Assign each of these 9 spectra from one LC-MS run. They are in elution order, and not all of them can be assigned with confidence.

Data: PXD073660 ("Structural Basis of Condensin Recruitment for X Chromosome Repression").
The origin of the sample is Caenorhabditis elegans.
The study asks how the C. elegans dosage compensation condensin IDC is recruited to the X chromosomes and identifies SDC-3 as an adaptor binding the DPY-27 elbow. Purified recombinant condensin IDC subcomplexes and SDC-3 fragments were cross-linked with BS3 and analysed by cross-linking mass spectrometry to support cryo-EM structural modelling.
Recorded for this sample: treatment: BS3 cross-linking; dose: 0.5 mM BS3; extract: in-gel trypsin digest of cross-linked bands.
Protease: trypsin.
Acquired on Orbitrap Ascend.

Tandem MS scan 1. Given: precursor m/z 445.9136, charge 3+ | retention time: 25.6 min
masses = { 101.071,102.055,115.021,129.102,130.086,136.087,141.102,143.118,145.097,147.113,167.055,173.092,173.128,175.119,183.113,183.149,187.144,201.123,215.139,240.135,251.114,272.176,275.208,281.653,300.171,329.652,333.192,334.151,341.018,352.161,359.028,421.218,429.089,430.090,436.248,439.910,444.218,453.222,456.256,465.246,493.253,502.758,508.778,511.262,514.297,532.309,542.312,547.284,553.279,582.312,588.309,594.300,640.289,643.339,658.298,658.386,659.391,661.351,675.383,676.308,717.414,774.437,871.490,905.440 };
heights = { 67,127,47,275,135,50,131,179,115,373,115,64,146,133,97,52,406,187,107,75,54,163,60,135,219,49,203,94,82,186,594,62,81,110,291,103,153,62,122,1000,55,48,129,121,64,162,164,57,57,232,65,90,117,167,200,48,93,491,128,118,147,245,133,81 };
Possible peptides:
  [+26.0157]-HSTLPLEEQKK	probable, 85%
  something else	unlikely, 15%
Monoisotopic mass: 1334.7194 Da | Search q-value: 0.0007
Identified fragments: 101.071 [Q immonium], 102.055 [E immonium], 129.102 [y1-H2O], 130.086 [y1-NH3], 136.087 [a1], 147.113 [y1], 251.114 [b2], 275.208 [y2], 281.653 [b5^2+], 334.151 [b3-H2O], 352.161 [b3], 436.248 [y7^2+], 439.910 [precursor-H2O^3+], 465.246 [b4], 514.297 [y4-H2O], 532.309 [y4], 643.339 [y5-H2O], 661.351 [y5], 675.383 [b6], 774.437 [y6], 871.490 [y7]

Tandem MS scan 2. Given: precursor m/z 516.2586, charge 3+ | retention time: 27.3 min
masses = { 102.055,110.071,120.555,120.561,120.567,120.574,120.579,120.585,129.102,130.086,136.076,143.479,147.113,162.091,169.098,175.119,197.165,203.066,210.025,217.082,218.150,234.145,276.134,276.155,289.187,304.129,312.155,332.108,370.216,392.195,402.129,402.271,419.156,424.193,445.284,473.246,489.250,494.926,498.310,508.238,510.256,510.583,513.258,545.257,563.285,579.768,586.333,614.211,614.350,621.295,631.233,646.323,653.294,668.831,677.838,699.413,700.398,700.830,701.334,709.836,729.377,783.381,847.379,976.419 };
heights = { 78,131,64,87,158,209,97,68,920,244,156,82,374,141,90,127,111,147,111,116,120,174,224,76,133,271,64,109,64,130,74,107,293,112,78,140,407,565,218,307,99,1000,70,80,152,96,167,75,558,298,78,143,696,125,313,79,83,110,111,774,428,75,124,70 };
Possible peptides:
  KLSELEHM[+15.9949]C[+71.0371]LEK	probable, 85%
  something else	unlikely, 15%
Monoisotopic mass: 1545.7531 Da | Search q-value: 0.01
Identified fragments: 102.055 [E immonium], 110.071 [H immonium], 129.102 [y1-H2O], 130.086 [y1-NH3], 147.113 [y1], 276.155 [y2], 392.195 [y6-CH4SO^2+], 424.193 [y6^2+], 494.926 [precursor-CH4SO^3+], 510.256 [precursor-H2O^3+], 510.583 [precursor-NH3^3+], 513.258 [y8-CH4SO^2+], 545.257 [y8^2+], 563.285 [y4], 579.768 [b9^2+], 621.295 [y10-CH4SO^2+], 646.323 [y5-CH4SO], 653.294 [y10^2+], 677.838 [y11-CH4SO^2+], 700.830 [b11^2+], 701.334 [b11^2+ M+1], 709.836 [y11^2+], 783.381 [y6-CH4SO], 847.379 [y6], 976.419 [y7]

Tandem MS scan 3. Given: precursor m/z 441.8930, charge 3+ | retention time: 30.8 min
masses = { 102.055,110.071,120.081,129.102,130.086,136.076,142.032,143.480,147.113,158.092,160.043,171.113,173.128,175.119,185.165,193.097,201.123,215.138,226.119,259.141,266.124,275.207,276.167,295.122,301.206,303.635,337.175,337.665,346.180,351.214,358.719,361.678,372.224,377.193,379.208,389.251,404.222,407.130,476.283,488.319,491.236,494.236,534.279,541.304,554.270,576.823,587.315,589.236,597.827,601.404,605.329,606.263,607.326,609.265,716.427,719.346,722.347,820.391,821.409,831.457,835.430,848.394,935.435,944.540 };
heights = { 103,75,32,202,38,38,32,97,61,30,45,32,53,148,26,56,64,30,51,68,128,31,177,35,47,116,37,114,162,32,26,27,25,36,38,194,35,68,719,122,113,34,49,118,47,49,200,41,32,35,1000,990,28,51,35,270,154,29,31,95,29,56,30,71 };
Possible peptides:
  [+57.0215]-YRNDLESLTR	likely, 75%
  something else	unlikely, 25%
Identified fragments: 102.055 [E immonium], 136.076 [Y immonium], 158.092 [y1-NH3], 173.128 [internal SL-CO], 175.119 [y1], 193.097 [a1], 201.123 [internal SL], 215.138 [internal LT], 259.141 [y2-NH3], 276.167 [y2], 295.122 [b4-NH3^2+], 303.635 [b4^2+], 372.224 [y3-NH3], 377.193 [b2], 389.251 [y3], 476.283 [y4], 491.236 [b3], 587.315 [y5-H2O], 589.236 [b4-NH3], 605.329 [y5], 606.263 [b4], 719.346 [b5], 820.391 [a6], 848.394 [b6]

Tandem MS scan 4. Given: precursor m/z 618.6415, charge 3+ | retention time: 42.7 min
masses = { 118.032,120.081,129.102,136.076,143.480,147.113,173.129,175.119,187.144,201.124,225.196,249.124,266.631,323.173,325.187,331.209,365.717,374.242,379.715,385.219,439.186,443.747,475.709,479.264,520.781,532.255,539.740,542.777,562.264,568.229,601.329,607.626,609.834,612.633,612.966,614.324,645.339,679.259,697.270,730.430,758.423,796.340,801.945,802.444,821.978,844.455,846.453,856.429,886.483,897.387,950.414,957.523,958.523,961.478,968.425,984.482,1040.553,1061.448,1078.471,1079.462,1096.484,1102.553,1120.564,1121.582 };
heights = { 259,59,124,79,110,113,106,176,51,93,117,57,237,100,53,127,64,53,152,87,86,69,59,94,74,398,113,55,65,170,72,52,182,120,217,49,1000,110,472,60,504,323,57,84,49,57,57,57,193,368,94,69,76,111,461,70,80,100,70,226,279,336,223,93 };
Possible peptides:
  REVM[+15.9949]LLQATVEEM[+31.9898]EK	probable, 90%
Monoisotopic mass: 1852.8911 Da | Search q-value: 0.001
Identified fragments: 129.102 [y1-H2O], 147.113 [y1], 173.129 [internal TV-CO], 201.124 [internal TV], 266.631 [b4^2+], 323.173 [b5^2+], 379.715 [b6^2+], 385.219 [b3], 439.186 [y3], 443.747 [b7^2+], 475.709 [y8-H2O^2+], 479.264 [b8^2+], 520.781 [b9-H2O^2+], 532.255 [b4], 539.740 [y9-H2O^2+], 568.229 [y4], 612.633 [precursor-H2O^3+], 612.966 [precursor-NH3^3+], 645.339 [b5], 679.259 [y5-H2O], 697.270 [y5], 730.430 [a6], 758.423 [b6], 796.340 [y6], 886.483 [b7], 897.387 [y7], 950.414 [y8-H2O], 957.523 [b8], 958.523 [b8 M+1], 968.425 [y8], 1040.553 [b9-H2O], 1078.471 [y9-H2O], 1079.462 [y9-NH3], 1096.484 [y9]

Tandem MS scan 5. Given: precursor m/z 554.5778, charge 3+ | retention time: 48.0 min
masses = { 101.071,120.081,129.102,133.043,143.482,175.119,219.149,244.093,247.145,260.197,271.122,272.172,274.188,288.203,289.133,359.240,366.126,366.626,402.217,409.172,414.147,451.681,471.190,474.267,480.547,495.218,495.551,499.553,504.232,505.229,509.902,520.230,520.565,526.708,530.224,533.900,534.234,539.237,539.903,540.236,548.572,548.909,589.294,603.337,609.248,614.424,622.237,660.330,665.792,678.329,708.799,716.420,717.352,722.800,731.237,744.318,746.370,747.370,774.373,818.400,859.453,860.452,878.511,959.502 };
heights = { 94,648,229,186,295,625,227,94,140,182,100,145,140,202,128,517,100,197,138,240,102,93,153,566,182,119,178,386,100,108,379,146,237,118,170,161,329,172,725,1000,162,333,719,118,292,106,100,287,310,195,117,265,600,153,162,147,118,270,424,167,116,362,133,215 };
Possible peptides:
  C[+57.0215]KLFEITGADDAIR + an iron(III) ion in place of three protons (+52.911 Da) (site open)	probable, 90%
Identified fragments: 120.081 [F immonium], 133.043 [a1], 175.119 [y1], 244.093 [internal GAD], 271.122 [b2-H2O], 288.203 [y2], 289.133 [b2], 359.240 [y3], 366.126 [b5^2+], 402.217 [b3], 474.267 [y4], 548.572 [precursor-H2O^3+], 589.294 [y5], 660.330 [y6], 717.352 [y7], 731.237 [b5], 818.400 [y8]

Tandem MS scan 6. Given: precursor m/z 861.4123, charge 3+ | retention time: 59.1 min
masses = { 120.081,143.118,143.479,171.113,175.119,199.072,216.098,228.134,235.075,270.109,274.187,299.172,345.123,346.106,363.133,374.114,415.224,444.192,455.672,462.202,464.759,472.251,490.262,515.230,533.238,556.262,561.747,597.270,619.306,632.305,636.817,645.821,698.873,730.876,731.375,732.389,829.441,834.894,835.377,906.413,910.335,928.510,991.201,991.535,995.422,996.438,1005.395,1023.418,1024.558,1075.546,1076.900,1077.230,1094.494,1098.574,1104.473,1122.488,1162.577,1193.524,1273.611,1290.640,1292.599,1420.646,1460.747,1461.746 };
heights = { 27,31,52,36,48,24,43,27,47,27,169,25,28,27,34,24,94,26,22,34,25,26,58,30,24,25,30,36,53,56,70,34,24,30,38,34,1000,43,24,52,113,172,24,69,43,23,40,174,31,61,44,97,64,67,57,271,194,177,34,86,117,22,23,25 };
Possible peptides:
  DTAWEC[+47.9847]RLVAVQSM[+15.9949]VPLETDVR	probable, 85%
  something else	unlikely, 15%
Monoisotopic mass: 2581.2152 Da | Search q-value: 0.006
Identified fragments: 143.118 [internal VA-CO], 171.113 [internal VA], 175.119 [y1], 199.072 [b2-H2O], 216.098 [internal QS], 228.134 [internal VQ], 235.075 [internal SM[+15.9949]], 270.109 [b3-H2O], 274.187 [y2], 299.172 [internal AVQ], 345.123 [internal QSM[+15.9949]-H2O], 363.133 [internal QSM[+15.9949]], 415.224 [y7^2+], 455.672 [b7^2+], 462.202 [internal VQSM[+15.9949]], 464.759 [y8^2+], 472.251 [y4-H2O], 490.262 [y4], 556.262 [internal PLETD], 561.747 [b9^2+], 597.270 [b10^2+], 619.306 [y5], 636.817 [y11-H2O^2+], 645.821 [y11^2+], 698.873 [y13-CH4SO^2+], 730.876 [y13^2+], 731.375 [y13^2+ M+1], 732.389 [y6], 829.441 [y7], 910.335 [b7], 928.510 [y8], 995.422 [a8], 1023.418 [b8], 1075.546 [y9], 1094.494 [a9], 1098.574 [y10-CH4SO], 1104.473 [b9-H2O], 1122.488 [b9], 1162.577 [y10], 1193.524 [b10], 1273.611 [y11-NH3], 1290.640 [y11], 1292.599 [b11], 1420.646 [b12], 1460.747 [y13], 1461.746 [y13 M+1]

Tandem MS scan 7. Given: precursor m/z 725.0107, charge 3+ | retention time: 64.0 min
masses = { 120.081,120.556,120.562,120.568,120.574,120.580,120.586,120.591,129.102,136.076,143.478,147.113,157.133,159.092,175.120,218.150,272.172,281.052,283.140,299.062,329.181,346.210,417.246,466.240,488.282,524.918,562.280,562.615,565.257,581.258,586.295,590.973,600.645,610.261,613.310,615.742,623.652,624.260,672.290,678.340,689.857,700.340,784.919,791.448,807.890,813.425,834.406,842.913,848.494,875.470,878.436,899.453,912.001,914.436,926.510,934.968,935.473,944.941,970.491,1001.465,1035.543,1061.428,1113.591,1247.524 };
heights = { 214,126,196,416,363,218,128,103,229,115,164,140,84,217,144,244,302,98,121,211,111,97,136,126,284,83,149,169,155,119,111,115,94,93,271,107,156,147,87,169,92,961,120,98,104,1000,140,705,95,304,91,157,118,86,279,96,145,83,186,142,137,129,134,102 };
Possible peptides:
  GNKD[+57.0215]SDC[+57.0215]LNWLLSFSGFR	unlikely, 25%
  GNK[+57.0215]DSDC[+57.0215]LNWLLSFSGFR	unlikely, 20%
  [+57.0215]-GNKDSDC[+57.0215]LNWLLSFSGFR	unlikely, 10%
  GNKDSD[+57.0215]C[+57.0215]LNWLLSFSGFR	unlikely, 10%
  something else	unlikely, 35%
Too few site-determining ions to place the modification firmly.
Identified fragments under the best match: 120.081 [F immonium], 159.092 [W immonium], 175.120 [y1], 272.172 [a3], 283.140 [b3-NH3], 466.240 [y4], 613.310 [y5], 615.742 [b10-NH3^2+], 624.260 [b10^2+], 672.290 [b11-NH3^2+], 700.340 [y6], 807.890 [y13^2+], 813.425 [y7], 926.510 [y8], 1061.428 [b9], 1247.524 [b10]

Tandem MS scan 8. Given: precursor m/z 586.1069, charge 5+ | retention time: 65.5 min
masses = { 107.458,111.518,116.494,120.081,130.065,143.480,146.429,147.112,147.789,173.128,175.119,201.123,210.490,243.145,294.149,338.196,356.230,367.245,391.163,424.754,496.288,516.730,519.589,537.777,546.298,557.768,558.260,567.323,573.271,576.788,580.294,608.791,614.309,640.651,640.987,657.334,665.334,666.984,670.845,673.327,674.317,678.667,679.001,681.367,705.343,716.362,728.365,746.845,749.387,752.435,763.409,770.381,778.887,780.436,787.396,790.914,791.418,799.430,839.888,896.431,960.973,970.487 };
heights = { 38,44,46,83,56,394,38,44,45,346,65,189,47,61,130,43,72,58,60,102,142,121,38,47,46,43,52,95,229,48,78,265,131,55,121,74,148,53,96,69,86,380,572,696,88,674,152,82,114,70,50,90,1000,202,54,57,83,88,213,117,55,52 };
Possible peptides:
  RPIEANVINKLWM[+31.9898]IALDM[+15.9949]SHGINSR	likely, 75%
  RPIEANVINKLW[+31.9898]MIALDM[+15.9949]SHGINSR	unlikely, 15%
Too few site-determining ions to place the modification firmly.
Identified fragments under the best match: 175.119 [y1], 243.145 [internal NK], 356.230 [internal INK], 367.245 [b3], 496.288 [b4], 516.730 [y9^2+], 546.298 [y5], 567.323 [b5], 573.271 [y10^2+], 576.788 [y11-CH4SO^2+], 608.791 [y11^2+], 640.651 [y16^3+], 640.987 [y16^3+ M+1], 665.334 [y12^2+], 678.667 [y17^3+], 679.001 [y17^3+ M+1], 681.367 [b6], 716.362 [y18^3+], 746.845 [y13^2+], 749.387 [y19^3+], 763.409 [b7-NH3], 780.436 [b7], 787.396 [y20^3+], 790.914 [b13-NH3^2+], 791.418 [b13-NH3^2+ M+1], 799.430 [b13^2+], 839.888 [y14^2+], 896.431 [y15^2+]

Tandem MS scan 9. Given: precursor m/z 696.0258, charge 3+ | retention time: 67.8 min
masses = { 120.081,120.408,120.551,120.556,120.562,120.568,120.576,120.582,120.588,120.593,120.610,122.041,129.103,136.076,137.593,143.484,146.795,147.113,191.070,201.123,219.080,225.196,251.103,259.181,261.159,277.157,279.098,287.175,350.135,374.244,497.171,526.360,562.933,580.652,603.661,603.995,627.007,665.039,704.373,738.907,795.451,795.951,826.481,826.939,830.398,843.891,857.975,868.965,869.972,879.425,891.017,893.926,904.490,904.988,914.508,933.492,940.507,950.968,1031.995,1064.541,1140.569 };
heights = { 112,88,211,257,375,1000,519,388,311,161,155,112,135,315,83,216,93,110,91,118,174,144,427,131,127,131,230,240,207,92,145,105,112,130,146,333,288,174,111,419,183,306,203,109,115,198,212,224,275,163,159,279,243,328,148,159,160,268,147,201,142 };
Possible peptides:
  DYAM[+15.9949]IVSLLMNEVTSAK[+57.0215]K	unlikely, 25%
  DYAM[+15.9949]IVSLLMNE[+57.0215]VTSAKK	unlikely, 10%
  something else	likely, 65%
Too few site-determining ions to place the modification firmly.
Identified fragments under the best match: 129.103 [y1-H2O], 136.076 [Y immonium], 147.113 [y1], 251.103 [a2], 279.098 [b2], 287.175 [y5-H2O^2+], 350.135 [b3], 497.171 [b4], 738.907 [y13^2+], 795.451 [y14^2+], 795.951 [y14^2+ M+1], 868.965 [y15^2+], 904.490 [y16^2+], 904.988 [y16^2+ M+1], 933.492 [y8], 1064.541 [y9]